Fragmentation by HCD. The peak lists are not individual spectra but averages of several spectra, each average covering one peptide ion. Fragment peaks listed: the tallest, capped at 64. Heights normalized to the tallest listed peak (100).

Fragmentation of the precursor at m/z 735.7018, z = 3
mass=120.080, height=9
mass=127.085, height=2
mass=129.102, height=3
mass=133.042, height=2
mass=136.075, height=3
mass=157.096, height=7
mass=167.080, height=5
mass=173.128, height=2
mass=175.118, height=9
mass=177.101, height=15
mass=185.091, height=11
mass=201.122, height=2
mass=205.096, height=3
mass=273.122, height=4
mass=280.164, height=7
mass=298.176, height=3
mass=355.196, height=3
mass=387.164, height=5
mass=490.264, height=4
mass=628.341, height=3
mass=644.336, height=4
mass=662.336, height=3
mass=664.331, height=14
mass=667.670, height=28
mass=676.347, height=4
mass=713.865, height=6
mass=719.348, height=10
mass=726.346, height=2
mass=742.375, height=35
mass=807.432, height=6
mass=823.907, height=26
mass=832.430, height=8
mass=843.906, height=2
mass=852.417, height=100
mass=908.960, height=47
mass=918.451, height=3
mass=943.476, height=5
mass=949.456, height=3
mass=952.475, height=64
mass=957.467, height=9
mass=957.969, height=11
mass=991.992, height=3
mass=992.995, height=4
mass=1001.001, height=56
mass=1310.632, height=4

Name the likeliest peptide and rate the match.
GFPSLGYGVGFC[Carbamidomethyl]RPTYLASR (confidence 0.99)

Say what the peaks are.
175.118 y1, 807.432 y7, 664.331 y11++, 713.865 y12++, 742.375 y13++, 823.907 y14++, 852.417 y15++, 908.960 y16++, 952.475 y17++, 1001.001 y18++, 667.670 y18+++, 205.096 b2, 1310.632 y11-NH3, 843.906 y15-NH3++, 943.476 y17-H2O++, 991.992 y18-H2O++, 177.101 a2, 129.102 GV-CO internal, 157.096 GV internal, 167.080 PS-H2O internal, 173.128 SL-CO internal, 185.091 PS internal, 201.122 SL internal, 280.164 PSL-H2O internal, 298.176 PSL internal, 355.196 PSLG internal, 120.080 immonium F, 133.042 immonium C(cam), 136.075 immonium Y